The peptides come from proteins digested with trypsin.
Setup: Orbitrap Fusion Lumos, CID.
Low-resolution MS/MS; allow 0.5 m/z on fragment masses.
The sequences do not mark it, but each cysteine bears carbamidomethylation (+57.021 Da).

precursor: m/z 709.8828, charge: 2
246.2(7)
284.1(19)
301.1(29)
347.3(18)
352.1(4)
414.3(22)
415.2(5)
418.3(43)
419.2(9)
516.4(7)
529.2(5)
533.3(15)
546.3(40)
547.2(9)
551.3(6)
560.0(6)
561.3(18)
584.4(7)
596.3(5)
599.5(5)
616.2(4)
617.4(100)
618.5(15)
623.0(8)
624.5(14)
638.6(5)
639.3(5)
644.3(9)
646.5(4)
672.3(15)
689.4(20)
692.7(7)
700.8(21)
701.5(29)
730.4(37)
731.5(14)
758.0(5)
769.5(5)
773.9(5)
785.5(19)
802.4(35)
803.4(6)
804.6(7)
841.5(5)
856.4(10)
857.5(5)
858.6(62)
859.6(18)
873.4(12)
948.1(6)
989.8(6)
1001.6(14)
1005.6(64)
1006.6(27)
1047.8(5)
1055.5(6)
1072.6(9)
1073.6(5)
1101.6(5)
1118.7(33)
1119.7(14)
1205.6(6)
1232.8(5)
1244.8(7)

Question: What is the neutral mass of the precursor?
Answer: The calculation (m/z − 1.00728) × 2 returns 1417.751 Da.

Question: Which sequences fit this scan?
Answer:
#1 WNLFQIAQATAR (99%)

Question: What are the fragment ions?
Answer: y6 at 617.4 | y9 at 1005.6 | y8 at 858.6 | y4 at 418.3 | y5 at 546.3 | y7 at 730.4 | b6 at 802.4 | y10 at 1118.7 | b2 at 301.1 | y9 isotope at 1006.6 | b3 at 414.3 | p-18^2+ at 700.8 | b5 at 689.4 | b6-17 at 785.5 | b2-17 at 284.1 | b4 at 561.3 | y8 isotope at 859.6 | y3 at 347.3 | y6 isotope at 618.5 | a4 at 533.3 | b5-17 at 672.3 | y10 isotope at 1119.7 | b8 at 1001.6 | y7 isotope at 731.5 | b7 at 873.4 | b7-17 at 856.4 | y4 isotope at 419.2 | y5 isotope at 547.2 | b9 at 1072.6 | y2 at 246.2 | b11 at 1244.8 | b9-17 at 1055.5 | y10^2+ at 560.0 | b6 isotope at 803.4 | y8-17 at 841.5 | y6-18 at 599.5 | y5-17 at 529.2 | b3 isotope at 415.2 | b9 isotope at 1073.6 | b7-17 isotope at 857.5 | y10-17 at 1101.6 | y11 at 1232.8